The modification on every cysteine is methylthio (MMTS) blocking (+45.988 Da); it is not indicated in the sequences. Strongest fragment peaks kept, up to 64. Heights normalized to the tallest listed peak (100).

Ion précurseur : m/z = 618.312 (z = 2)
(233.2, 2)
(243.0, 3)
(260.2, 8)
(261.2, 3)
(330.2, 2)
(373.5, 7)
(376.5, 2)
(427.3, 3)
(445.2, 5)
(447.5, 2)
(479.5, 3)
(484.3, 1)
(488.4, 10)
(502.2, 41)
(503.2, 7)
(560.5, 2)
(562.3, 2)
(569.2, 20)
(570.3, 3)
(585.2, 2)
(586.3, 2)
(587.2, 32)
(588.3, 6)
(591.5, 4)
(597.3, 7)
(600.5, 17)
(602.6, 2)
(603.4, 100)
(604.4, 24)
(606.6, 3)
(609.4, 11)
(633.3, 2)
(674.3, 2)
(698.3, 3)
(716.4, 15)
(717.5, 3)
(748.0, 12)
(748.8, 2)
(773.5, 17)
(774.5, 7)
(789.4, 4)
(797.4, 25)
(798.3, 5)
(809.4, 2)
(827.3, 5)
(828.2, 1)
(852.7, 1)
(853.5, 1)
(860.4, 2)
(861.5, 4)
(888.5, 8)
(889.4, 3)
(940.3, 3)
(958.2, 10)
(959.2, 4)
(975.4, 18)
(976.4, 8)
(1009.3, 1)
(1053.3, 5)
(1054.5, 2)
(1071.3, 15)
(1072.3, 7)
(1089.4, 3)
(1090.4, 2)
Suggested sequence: EMSDGITELIK 99%
PTMs: none
Molecular formula: C52H90N12O20S
Theoretical neutral mass: 1234.6115 Da
Bonds covered: 8 of 10
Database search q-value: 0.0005
Neutral mass: 1234.609 Da
Fragment ions:
(233.2, 2) n/a
(243.0, 3) b(2)-H2O
(260.2, 8) y(2)
(261.2, 3) n/a
(330.2, 2) n/a
(373.5, 7) y(3)
(376.5, 2) n/a
(427.3, 3) n/a
(445.2, 5) b(4)-H2O
(447.5, 2) n/a
(479.5, 3) n/a
(484.3, 1) n/a
(488.4, 10) y(9)++
(502.2, 41) y(4)
(503.2, 7) y(4) M+1
(560.5, 2) n/a
(562.3, 2) n/a
(569.2, 20) n/a
(570.3, 3) n/a
(585.2, 2) y(5)-H2O
(586.3, 2) y(5)-NH3
(587.2, 32) n/a
(588.3, 6) n/a
(591.5, 4) n/a
(597.3, 7) n/a
(600.5, 17) n/a
(602.6, 2) n/a
(603.4, 100) y(5)
(604.4, 24) y(5) M+1
(606.6, 3) n/a
(609.4, 11) prec-H2O++
(633.3, 2) b(6)
(674.3, 2) n/a
(698.3, 3) y(6)-H2O
(716.4, 15) y(6)
(717.5, 3) y(6) M+1
(748.0, 12) n/a
(748.8, 2) n/a
(773.5, 17) y(7)
(774.5, 7) y(7) M+1
(789.4, 4) n/a
(797.4, 25) n/a
(798.3, 5) n/a
(809.4, 2) n/a
(827.3, 5) n/a
(828.2, 1) n/a
(852.7, 1) n/a
(853.5, 1) n/a
(860.4, 2) n/a
(861.5, 4) n/a
(888.5, 8) y(8)
(889.4, 3) y(8) M+1
(940.3, 3) n/a
(958.2, 10) n/a
(959.2, 4) n/a
(975.4, 18) y(9)
(976.4, 8) n/a
(1009.3, 1) n/a
(1053.3, 5) n/a
(1054.5, 2) n/a
(1071.3, 15) b(10)-H2O
(1072.3, 7) b(10)-H2O M+1
(1089.4, 3) n/a
(1090.4, 2) n/a

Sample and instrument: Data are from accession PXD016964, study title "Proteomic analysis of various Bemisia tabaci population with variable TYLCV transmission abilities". The sample is from Bemisia tabaci. Recorded for this sample: material: whole adult insects; medium: cotton seedlings. The digesting enzyme was trypsin. The instrument was LTQ Orbitrap Velos. Fragment masses are of low resolution, good to about 0.5 m/z.